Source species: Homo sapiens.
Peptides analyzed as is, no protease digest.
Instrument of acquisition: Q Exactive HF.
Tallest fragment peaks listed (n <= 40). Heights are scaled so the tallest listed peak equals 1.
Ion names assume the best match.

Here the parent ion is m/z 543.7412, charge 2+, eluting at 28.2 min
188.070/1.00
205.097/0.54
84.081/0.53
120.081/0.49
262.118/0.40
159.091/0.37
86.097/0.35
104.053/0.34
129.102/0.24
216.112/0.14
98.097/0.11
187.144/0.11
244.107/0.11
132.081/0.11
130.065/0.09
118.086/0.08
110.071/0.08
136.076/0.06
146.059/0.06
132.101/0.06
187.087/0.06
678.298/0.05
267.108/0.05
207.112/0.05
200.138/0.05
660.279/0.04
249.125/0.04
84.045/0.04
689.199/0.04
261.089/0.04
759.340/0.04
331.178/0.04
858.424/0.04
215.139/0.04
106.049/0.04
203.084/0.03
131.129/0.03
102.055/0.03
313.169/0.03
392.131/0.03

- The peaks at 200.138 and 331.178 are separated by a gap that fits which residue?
  The separation is 131.040, consistent with methionine (M) at residue mass 131.040.

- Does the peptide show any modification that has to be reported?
  Nope.

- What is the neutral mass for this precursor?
  With 1.00728 as the proton mass, (m/z − 1.00728) × 2 = 1085.468 Da.

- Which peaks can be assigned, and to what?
  y1 +W (205.097) | y2 +G (262.118) | b2 +KA (200.138) | b3 +M (331.178) | b6 +MES (678.298) | y1-H2O (187.087) | y2-H2O (244.107) | b3-H2O (313.169) | b6-H2O (660.279) | int(MME) (392.131) | immonium E-H2O (84.045) | immonium K-NH3 (84.081) | immonium E (102.055) | immonium M (104.053) | immonium F (120.081) | immonium W (159.091)

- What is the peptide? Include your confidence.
  KAMMESFGW - 99%